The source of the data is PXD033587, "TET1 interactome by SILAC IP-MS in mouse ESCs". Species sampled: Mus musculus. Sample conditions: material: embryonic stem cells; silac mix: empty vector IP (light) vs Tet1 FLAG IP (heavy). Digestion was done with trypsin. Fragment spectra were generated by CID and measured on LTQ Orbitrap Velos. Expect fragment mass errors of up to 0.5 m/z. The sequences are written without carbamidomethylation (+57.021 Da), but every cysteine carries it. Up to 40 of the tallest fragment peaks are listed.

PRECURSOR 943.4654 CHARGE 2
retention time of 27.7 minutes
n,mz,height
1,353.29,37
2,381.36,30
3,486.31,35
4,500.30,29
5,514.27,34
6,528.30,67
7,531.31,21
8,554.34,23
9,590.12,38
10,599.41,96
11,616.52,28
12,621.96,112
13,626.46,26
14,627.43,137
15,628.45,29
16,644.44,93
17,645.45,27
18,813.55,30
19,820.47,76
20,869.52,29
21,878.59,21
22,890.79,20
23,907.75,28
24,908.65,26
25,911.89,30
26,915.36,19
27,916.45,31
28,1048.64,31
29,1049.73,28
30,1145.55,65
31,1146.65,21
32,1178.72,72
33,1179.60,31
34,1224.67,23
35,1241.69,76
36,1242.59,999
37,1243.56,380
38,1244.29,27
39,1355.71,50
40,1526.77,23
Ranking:
1. LFVGNLPPDITEEEM[Oxidation]R[Label:13C(6)15N(4)] [0.99]
Mods: oxidation on M15 and a heavy SILAC label on R16
Calculated mass: 1884.9167 Da
Precursor error: -0.2 ppm
Intensity explained: 72%
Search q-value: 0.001
Protein: Non-POU domain-containing octamer-binding protein (Nono, Q99K48)
Position in protein: 78-93
Order not shown by the fragments: L1-F2, G4-N5, P8-R16
Fragment ions:
1145.55  y9
1242.59  y10
621.96  y10++
1355.71  y11
1526.77  y13
813.55  y14++
531.31  b5
644.44  b6
915.36  y7-H2O
916.45  y7-NH3
1224.67  y10-H2O
514.27  b5-NH3
626.46  b6-H2O
627.43  b6-NH3
616.52  a6
628.45  b6-NH3 isotope
645.45  b6 isotope
1146.65  y9 isotope
1243.56  y10 isotope